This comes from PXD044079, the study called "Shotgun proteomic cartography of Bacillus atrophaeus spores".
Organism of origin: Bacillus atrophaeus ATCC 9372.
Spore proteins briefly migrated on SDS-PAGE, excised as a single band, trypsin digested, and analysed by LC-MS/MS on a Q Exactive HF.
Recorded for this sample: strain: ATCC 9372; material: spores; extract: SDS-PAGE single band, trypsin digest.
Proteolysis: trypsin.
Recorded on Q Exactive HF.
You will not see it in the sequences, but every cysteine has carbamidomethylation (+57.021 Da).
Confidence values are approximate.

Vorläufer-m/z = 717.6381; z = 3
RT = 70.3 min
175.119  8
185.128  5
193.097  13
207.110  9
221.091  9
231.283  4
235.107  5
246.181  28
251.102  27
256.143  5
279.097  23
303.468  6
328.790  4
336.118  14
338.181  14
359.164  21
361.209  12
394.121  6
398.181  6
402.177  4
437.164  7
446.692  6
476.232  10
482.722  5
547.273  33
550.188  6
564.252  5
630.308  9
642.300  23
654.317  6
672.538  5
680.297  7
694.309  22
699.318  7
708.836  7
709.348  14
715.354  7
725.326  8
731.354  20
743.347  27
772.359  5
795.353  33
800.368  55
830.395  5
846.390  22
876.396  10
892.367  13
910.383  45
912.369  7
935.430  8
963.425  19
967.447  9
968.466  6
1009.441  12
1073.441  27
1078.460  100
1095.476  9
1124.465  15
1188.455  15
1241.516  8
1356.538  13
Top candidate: SDRPWTGYDYDTM[Oxidation]ADDVK, secure, 99%
Modifications: oxidation on M13 | Calculated monoisotopic mass: 2149.8899 Da | Cleavages seen: 13 of 17 | Protein match: Hydrolase (BATR1942_03085, A0ABN3Z6U3) | Location: 62-79 | Measured neutral mass: 2149.892 Da | Order not fixed by the main ion series: S1-R3, P4-W5, V17-K18
Marked peaks:
246.18 y2
361.21 y3
476.23 y4
547.27 y5
694.31 y6
795.35 y7
398.18 y7²⁺
910.38 y8
1073.44 y9
1188.46 y10
359.16 b3
642.30 b5
743.35 b6
800.37 b7
963.43 b8
1078.46 b9
1241.52 b10
1356.54 b11
630.31 y6-CH4SO
731.35 y7-CH4SO
892.37 y8-H2O
446.69 y8-H2O²⁺
1009.44 y9-CH4SO
725.33 b6-H2O
715.35 a6
935.43 a8
193.10 internal GY-CO
221.09 internal GY
251.10 internal YD-CO
279.10 internal YD
336.12 internal GYD
394.12 internal DYD
437.16 internal TGYD